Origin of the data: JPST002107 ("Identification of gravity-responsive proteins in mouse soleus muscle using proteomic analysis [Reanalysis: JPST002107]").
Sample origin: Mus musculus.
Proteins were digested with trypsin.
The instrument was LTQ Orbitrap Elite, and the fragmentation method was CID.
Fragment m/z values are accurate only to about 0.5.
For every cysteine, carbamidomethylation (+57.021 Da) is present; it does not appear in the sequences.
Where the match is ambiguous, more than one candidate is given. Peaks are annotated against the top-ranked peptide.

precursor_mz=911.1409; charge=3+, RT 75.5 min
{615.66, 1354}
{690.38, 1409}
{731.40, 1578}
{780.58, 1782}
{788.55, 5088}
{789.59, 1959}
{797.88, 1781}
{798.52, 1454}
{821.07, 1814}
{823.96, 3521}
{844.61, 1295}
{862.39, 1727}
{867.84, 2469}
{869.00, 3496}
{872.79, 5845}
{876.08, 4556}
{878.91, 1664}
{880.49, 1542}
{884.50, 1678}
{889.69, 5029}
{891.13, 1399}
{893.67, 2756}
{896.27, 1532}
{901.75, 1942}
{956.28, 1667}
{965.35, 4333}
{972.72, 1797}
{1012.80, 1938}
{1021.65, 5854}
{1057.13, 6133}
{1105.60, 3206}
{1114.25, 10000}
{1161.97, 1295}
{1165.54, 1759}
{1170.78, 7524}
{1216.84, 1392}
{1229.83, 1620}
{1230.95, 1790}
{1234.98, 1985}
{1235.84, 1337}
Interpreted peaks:
* 731.40 = y_6
* 788.55 = y_7 +G
* 901.75 = y_8 +L
* 1230.95 = y_11 +EQ(+0.98)A
* 872.79 = y_15++
* 965.35 = y_17++ +NA
* 1021.65 = y_18++ +L
* 1057.13 = y_19++ +A
* 1114.25 = y_20++ +N
* 1170.78 = y_21++ +L
* 823.96 = y_22+++ +E
* 690.38 = b_6
* 880.49 = b_15++
* 1165.54 = b_21++
* 972.72 = y_9 or b_17++
* 789.59 = y_7 iso1
First choice: DFELNALNARIEDEQ(+0.98)ALGSQLQKK
Probability: 50%
Not ruled out: DFELNALN(+0.98)ARIEDEQALGSQLQKK (prob. 30%); something unlisted (prob. 20%)
Precursor neutral mass: 2730.401 Da